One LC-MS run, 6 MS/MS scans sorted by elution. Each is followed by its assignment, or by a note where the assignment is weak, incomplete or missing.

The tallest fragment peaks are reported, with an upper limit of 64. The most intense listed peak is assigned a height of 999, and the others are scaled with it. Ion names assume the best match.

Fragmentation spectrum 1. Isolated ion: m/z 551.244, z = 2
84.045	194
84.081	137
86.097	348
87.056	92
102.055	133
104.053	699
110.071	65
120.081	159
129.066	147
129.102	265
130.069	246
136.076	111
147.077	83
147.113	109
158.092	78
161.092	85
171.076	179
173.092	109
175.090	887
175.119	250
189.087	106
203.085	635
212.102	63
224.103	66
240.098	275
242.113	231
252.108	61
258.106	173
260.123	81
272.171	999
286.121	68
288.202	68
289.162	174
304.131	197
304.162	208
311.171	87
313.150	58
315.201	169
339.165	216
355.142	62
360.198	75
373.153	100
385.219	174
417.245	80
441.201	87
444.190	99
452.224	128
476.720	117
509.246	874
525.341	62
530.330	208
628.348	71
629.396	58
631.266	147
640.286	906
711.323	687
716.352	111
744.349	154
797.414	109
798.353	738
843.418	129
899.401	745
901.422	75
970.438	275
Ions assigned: 175.119 is y1 +R, 289.162 is y3 +GG, 452.224 is y4 +Y, 509.246 is y5 +G, 640.286 is y6 +M, 711.323 is y7 +A, 798.353 is y8 +S, 899.401 is y9 +T, 970.438 is y10 +A, 203.085 is b2 +MA, 304.131 is b3 +T, 158.092 is y1-NH3, 441.201 is y9-H2O^2+, 476.720 is y10-H2O^2+, 286.121 is b3-H2O, 373.153 is b4-H2O, 444.190 is b5-H2O, 175.090 is a2, 161.092 is int. TS-CO, 171.076 is int. TS-H2O, 173.092 is int. AT, 189.087 is int. TS, 242.113 is int. ATS-H2O, 260.123 is int. ATS, 104.053 is Imm-M, 136.076 is Imm-Y
Proposed peptide: MATSAMGYGGR
ID confidence: near certain
Alternative assignments: none in contention
Explained intensity: 59%
Peptide ends: one end was not made by the enzyme

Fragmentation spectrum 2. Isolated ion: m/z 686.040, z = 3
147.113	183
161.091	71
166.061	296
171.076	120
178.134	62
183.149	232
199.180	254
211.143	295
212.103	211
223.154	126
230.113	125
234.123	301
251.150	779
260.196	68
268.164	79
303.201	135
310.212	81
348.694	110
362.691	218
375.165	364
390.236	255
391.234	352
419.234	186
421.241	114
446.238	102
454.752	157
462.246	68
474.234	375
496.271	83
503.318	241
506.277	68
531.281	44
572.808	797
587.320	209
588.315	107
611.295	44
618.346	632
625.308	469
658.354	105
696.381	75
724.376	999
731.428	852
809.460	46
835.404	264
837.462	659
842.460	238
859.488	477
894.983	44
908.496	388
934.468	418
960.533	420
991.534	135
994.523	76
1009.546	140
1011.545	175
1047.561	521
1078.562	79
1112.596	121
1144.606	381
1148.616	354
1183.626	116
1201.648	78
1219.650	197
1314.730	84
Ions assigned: none
Proposed peptide: unidentified

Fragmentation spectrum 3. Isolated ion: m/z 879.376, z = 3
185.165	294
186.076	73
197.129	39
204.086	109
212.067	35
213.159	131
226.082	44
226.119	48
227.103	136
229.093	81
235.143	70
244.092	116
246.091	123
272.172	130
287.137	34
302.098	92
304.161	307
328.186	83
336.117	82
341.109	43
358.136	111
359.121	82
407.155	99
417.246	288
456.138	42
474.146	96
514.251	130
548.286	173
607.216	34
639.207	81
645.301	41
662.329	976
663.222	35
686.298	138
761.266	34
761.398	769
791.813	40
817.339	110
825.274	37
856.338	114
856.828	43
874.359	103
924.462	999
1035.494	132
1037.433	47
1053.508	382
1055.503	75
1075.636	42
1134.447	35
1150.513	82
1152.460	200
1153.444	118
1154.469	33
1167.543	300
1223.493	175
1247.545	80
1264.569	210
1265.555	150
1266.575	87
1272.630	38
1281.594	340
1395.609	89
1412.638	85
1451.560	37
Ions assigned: 304.161 is y2 +ER, 417.246 is y3 +I, 548.286 is y4 +M, 662.329 is y5 +N, 761.398 is y6 +V, 924.462 is y7 +Y, 1053.508 is y8 +E, 1167.543 is y9 +N, 1281.594 is y10 +N, 1412.638 is y11 +M, 1154.469 is y20^2+, 213.159 is b2 +VL, 328.186 is b3 +D, 514.251 is b5 +GE, 686.298 is b7 +GD, 817.339 is b8 +M, 874.359 is b9 +G, 1037.433 is b10 +Y, 1152.460 is b11 +D, 1223.493 is b12 +A, 287.137 is y2-NH3, 645.301 is y5-NH3, 1035.494 is y8-H2O, 1150.513 is y9-NH3, 1264.569 is y10-NH3, 1395.609 is y11-NH3, 1134.447 is b11-H2O, 1451.560 is b14-NH3, 185.165 is a2, 226.082 is int. NE-H2O, 229.093 is int. NN, 244.092 is int. NE, 246.091 is int. MN, 302.098 is int. DGE, 336.117 is int. GYD, 358.136 is int. NNE, 359.121 is int. DGEG, 407.155 is int. NEY
Proposed peptide: VLDGEGDMGYDAMNNEYVNMIER with an M+1 precursor
ID confidence: near certain
Alternative assignments: none in contention
Explained intensity: 80%

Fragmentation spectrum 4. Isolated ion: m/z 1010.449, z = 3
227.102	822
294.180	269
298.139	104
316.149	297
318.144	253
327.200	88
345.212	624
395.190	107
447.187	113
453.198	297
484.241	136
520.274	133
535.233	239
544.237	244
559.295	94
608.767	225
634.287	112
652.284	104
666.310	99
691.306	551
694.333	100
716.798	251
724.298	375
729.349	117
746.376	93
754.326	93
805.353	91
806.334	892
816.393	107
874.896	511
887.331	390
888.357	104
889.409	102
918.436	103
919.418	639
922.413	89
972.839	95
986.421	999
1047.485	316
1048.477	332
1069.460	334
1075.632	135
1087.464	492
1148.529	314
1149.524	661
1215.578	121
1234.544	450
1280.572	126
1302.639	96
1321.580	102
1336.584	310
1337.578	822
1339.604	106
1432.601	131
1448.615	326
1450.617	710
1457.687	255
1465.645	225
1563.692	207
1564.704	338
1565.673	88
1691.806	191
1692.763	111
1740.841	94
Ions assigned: 345.212 is y3 +PTK, 634.287 is y5 +C[Carbamidomethyl]E, 691.306 is y6 +G, 806.334 is y7 +N[Deamidated], 919.418 is y8 +L, 1048.477 is y9 +E, 1149.524 is y10 +T, 1280.572 is y11 +M, 1337.578 is y12 +G, 1465.645 is y13 +Q, 724.298 is b7, 986.421 is b9 +YV, 1087.464 is b10 +T, 544.237 is b10^2+, 1234.544 is b11 +F, 1321.580 is b12 +S, 1450.617 is b13 +E, 1563.692 is b14 +I, 874.896 is b16^2+ +QG, 327.200 is y3-H2O, 1448.615 is y13-NH3, 1069.460 is b10-H2O, 535.233 is b10-H2O^2+, 608.767 is b11-H2O^2+, 652.284 is b12-H2O^2+, 1432.601 is b13-H2O, 716.798 is b13-H2O^2+, 227.102 is int. EP, 1564.704 is b14 isotope
Proposed peptide: HGLEDGDYVTFSEIQGMTELN[Deamidated]GC[Carbamidomethyl]EPTK with an M+1 precursor
ID confidence: very likely
Alternative assignments: none in contention
Explained intensity: 68%

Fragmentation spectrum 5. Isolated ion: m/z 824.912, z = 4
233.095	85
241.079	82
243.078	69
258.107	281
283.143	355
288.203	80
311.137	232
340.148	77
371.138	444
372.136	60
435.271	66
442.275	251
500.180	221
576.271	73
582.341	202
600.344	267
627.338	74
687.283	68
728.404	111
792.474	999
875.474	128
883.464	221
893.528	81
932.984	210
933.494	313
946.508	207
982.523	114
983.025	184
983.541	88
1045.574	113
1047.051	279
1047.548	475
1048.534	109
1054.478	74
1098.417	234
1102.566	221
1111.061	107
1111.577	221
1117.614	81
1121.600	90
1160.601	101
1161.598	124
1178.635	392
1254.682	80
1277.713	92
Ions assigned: 442.275 is y4, 600.344 is y6 +GT, 728.404 is y7 +Q, 875.474 is y8 +F, 946.508 is y9 +A, 1045.574 is y10 +V, 627.338 is y12^2+ +HA, 883.464 is y16^2+, 932.984 is y17^2+ +V, 982.523 is y18^2+ +V, 1047.051 is y19^2+ +E, 1111.061 is y20^2+ +Q, 582.341 is y6-H2O, 1102.566 is y20-NH3^2+, 243.078 is b2-H2O, 371.138 is b3-H2O, 500.180 is b4-H2O, 233.095 is a2, 933.494 is y17^2+ isotope, 983.025 is y18^2+ isotope, 1047.548 is y19^2+ isotope
Proposed peptide: EMQEVETNLQEVVFDHLHAVAFQGTPLGR with an M+2 precursor
ID confidence: very likely
Alternative assignments: none in contention
Explained intensity: 51%

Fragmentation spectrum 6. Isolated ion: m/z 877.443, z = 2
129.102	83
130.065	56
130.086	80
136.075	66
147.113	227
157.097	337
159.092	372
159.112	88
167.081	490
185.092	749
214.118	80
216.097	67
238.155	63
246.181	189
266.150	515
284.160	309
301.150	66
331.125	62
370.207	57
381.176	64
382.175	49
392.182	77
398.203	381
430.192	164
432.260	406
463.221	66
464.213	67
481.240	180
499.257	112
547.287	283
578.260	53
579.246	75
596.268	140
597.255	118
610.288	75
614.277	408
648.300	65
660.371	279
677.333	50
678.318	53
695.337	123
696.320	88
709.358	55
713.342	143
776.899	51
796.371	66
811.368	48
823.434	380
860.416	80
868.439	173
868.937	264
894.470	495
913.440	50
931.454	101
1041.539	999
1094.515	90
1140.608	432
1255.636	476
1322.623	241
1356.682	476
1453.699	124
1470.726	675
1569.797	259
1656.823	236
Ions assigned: 147.113 is y1 +K, 246.181 is y2 +V, 432.260 is y3 +W, 547.287 is y4 +D, 660.371 is y5 +I, 823.434 is y6 +Y, 894.470 is y7 +A, 1041.539 is y8 +F, 1140.608 is y9 +V, 1255.636 is y10 +D, 1356.682 is y11 +T, 1470.726 is y12 +N, 1569.797 is y13 +V, 1656.823 is y14 +S, 185.092 is b2 +PS, 284.160 is b3 +V, 398.203 is b4 +N, 614.277 is b6 +TD, 713.342 is b7 +V, 860.416 is b8 +F, 931.454 is b9 +A, 1094.515 is b10 +Y, 1322.623 is b12 +ID, 129.102 is y1-H2O, 130.086 is y1-NH3, 1453.699 is y12-NH3, 167.081 is b2-H2O, 266.150 is b3-H2O, 381.176 is b4-NH3, 481.240 is b5-H2O, 596.268 is b6-H2O, 597.255 is b6-NH3, 695.337 is b7-H2O, 696.320 is b7-NH3, 913.440 is b9-H2O, 157.097 is a2, 370.207 is a4, 868.439 is parent-H2O^2+, 868.937 is parent-NH3^2+, 214.118 is int. VN, 216.097 is int. NT, 301.150 is int. SVN, 331.125 is int. NTD, 382.175 is int. FAY, 392.182 is int. YID, 430.192 is int. VNTD, 463.221 is int. TDVF, 578.260 is int. YIDW, 136.075 is Imm-Y, 159.092 is Imm-W
Proposed peptide: PSVNTDVFAYIDWVK
ID confidence: near certain
Alternative assignments: none in contention
Explained intensity: 93%

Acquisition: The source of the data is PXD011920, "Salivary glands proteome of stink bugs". Salivary glands of four mature females per species dissected, sonicated in extraction buffer, centrifuged; reduced, alkylated, 2D Clean-Up Kit, in-solution trypsin digestion; nanoLC-ESI Q Exactive Plus, positive mode. The sample: material: salivary glands (mature females); extract: soluble protein, trypsin digest. The proteins underwent trypsin digestion. Instrument for these spectra: Q Exactive Plus.